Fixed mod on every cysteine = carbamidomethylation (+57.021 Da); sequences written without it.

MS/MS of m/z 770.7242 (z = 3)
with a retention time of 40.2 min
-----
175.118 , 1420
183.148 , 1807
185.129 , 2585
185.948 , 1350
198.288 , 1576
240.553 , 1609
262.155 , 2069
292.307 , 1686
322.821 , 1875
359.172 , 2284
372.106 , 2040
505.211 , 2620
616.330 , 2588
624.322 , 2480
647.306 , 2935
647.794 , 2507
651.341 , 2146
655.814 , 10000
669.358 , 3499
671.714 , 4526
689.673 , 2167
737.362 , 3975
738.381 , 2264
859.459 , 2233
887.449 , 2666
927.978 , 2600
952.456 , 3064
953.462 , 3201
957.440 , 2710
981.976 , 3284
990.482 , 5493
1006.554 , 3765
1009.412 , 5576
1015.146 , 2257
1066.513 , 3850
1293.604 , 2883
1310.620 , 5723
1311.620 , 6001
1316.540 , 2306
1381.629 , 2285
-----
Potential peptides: {"ALFPLAGSATAPFNSQNTM[+15.9949]LSR": "probable"}
Mods: oxidation on M19
Molecular formula: C101H160N28O32S
Monoisotopic mass: 2309.1474 Da
Mass error: +1.5 ppm
Intensity explained: 38%
Source protein: Uncharacterized protein (FEAC_13880, A0A0D8FUV0)
Residues: 187-208
Species: Ferrimicrobium acidiphilum
Neutral mass: 2309.151 Da
Residues the ladder does not order: A1-L2, F3-A11, P12-N14, S15-Q16, N17-L20
Annotation: [(175.12, "y1"), (262.16, "y2"), (737.36, "y6"), (952.46, "y8"), (1310.62, "y11"), (655.81, "y11 2+"), (185.13, "b2"), (1293.60, "y11-NH3"), (647.31, "y11-NH3 2+"), (359.17, "int(PFN)"), (953.46, "y8 M+1"), (1311.62, "y11 M+1")]

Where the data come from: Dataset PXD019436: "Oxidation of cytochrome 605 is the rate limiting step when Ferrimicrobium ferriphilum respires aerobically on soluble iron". The sample is from Ferrimicrobium acidiphilum DSM 19497. Experimental condition: strain: DSM 19497; material: cells. The sample was digested using trypsin. Instrument: Orbitrap Fusion, HCD.